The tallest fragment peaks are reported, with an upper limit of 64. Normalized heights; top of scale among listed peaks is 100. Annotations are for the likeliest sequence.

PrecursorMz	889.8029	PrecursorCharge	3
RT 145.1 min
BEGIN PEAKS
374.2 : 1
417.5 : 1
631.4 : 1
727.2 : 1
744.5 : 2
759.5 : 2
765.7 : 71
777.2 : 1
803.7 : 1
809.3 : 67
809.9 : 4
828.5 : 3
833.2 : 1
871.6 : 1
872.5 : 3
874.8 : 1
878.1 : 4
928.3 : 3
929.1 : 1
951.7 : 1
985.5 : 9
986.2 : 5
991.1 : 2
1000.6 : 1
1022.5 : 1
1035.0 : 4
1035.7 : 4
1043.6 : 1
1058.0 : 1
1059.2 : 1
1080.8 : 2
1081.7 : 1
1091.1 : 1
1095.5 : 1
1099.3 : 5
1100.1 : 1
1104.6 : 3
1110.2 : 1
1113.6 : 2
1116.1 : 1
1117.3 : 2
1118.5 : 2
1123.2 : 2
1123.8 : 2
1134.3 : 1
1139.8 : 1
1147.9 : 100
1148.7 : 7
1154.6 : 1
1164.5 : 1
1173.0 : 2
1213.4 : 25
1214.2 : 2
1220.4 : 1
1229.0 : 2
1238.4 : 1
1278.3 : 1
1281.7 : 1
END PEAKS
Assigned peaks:
872.5,y7
928.3,y16 2+
1035.0,y18 2+ +VD
1099.3,y19 2+ +Q
1147.9,y20 2+ +P
765.7,y20 3+
1213.4,y21 2+ +M
809.3,y21 3+
1117.3,b20-H2O 2+
985.5,y17 2+ or a9
Hits: {"LEMPQVDEAELLEGLKQLVDIER": "tentative, 50%", "LEMPQVDEAELLEGLKQLVDLER": "tentative, 50%"}
Observed mass: 2666.387 Da

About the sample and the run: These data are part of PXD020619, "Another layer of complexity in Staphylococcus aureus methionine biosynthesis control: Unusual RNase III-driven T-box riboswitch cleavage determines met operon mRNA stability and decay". Sample organism: Staphylococcus aureus subsp. aureus str. Newman. Cleaved with trypsin. MS/MS fragmentation: CID. Fragment m/z values are accurate only to about 0.5.